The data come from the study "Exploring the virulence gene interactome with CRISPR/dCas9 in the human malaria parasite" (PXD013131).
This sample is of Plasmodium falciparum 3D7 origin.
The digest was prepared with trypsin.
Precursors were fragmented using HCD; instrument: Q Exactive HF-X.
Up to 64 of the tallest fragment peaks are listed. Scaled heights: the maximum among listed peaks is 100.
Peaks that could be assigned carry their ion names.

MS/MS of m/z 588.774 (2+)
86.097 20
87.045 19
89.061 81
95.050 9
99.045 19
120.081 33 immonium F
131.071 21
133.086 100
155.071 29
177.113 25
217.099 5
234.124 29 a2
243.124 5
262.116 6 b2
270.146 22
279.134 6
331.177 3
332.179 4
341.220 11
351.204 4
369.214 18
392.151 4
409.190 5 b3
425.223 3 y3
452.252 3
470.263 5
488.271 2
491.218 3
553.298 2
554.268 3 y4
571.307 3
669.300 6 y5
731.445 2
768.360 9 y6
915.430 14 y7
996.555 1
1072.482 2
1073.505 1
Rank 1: NFFVDEFMK
Reliability: secure
Explained intensity: 20%
Backbone bonds with an ion: 5 of 8
Measured neutral mass: 1175.533 Da